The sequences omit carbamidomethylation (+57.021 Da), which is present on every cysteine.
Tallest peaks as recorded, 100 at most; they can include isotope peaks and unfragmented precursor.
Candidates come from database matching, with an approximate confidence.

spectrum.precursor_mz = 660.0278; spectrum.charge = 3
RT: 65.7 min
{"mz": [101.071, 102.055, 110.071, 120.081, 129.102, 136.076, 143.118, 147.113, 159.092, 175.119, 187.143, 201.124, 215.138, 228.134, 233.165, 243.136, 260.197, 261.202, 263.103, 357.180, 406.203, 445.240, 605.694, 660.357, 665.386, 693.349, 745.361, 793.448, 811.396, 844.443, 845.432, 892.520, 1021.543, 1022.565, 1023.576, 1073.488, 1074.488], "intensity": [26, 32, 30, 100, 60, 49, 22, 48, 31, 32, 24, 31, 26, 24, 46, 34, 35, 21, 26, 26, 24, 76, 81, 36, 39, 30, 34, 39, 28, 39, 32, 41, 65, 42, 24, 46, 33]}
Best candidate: IFNANGQVIEVQYEILK
Confidence: near certain, 99%
PTMs: none
Monoisotopic mass: 1977.0571 Da
Mass error: +2.2 ppm
Precursor neutral mass: 1977.062 Da
Order not shown by the fragments: I1-Q7, Y13-E14
Peak assignments:
immonium Q	101.071
immonium E	102.055
immonium F	120.081
y1-H2O	129.102
immonium Y	136.076
y1	147.113
y3(2+)	187.143
int. IE-CO	215.138
int. QV	228.134
a2	233.165
int. IE	243.136
y2	260.197
int. EVQ	357.180
y5	665.386
b7	745.361
y6	793.448
b8	844.443
y7	892.520
y8	1021.543

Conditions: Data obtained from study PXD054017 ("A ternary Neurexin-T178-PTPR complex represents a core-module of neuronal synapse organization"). The study's record names Mus musculus and Rattus norvegicus. The protease used was trypsin.